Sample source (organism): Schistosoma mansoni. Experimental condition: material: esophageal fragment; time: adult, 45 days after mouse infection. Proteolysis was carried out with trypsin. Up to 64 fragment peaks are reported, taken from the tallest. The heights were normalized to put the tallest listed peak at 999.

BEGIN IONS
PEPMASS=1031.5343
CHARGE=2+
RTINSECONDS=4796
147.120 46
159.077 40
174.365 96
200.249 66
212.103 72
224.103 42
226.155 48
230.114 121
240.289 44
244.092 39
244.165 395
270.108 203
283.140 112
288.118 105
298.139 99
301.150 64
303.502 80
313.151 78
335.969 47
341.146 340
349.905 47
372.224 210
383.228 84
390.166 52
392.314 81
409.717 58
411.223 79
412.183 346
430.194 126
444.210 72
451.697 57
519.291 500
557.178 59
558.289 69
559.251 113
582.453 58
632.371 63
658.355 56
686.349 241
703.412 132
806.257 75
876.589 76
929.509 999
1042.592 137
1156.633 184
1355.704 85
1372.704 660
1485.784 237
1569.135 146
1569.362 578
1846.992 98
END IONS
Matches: {"ESAAAFLSENLPEAIFGAPK": "99%"}
Mods: none
Elemental formula: C94H144N22O30
Precursor error: +5.9 ppm
Explained intensity: 69%
Backbone bonds with an ion: 12 of 19
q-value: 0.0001
Fragment ions: int(SA) = 159.077, int(SAA-H2O) = 212.103, y2-H2O = 226.155, int(SAA) = 230.114, int(EN) = 244.092, y2 = 244.165, b3-H2O = 270.108, b3 = 288.118, int(PEA) = 298.139, int(SAAA) = 301.150, b4-H2O = 341.146, y4 = 372.224, int(LPEA) = 411.223, b5-H2O = 412.183, b5 = 430.194, int(LSEN) = 444.210, y5 = 519.291, int(PEAIF) = 558.289, b6-H2O = 559.251, y6 = 632.371, y7 = 703.412, y9 = 929.509, y10 = 1042.592, y11 = 1156.633, y13 = 1372.704, y14 = 1485.784